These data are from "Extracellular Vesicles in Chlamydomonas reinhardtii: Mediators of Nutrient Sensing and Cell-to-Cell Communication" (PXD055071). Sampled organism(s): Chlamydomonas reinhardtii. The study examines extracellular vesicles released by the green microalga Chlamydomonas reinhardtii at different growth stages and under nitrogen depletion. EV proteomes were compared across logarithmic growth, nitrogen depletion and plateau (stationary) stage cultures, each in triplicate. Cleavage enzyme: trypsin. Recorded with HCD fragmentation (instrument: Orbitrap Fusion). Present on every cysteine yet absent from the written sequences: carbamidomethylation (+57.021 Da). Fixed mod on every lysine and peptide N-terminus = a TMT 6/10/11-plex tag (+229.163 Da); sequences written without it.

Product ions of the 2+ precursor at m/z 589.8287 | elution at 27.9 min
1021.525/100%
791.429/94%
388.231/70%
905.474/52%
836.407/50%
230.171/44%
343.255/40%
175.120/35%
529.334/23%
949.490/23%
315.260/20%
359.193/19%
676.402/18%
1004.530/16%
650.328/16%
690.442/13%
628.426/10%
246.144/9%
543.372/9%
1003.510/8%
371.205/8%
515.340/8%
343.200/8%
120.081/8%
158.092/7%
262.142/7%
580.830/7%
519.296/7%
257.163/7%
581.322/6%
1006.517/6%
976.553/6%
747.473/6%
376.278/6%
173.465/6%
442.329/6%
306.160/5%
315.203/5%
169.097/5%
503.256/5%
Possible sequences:
1) IWFDNVR (60%)
2) LWFDNVR (40%)
Leucine and isoleucine cannot be told apart here.
Measured neutral mass: 1177.643 Da
Peak labels (best match):
175.120 y1
388.231 y3
503.256 y4
650.328 y5
836.407 y6
343.255 b1
529.334 b2
676.402 b3
791.429 b4
905.474 b5
158.092 y1-NH3
257.163 y2-NH3
371.205 y3-NH3
315.260 a1
580.830 p-H2O 2+
581.322 p-NH3 2+
120.081 immonium F
230.171 whole tag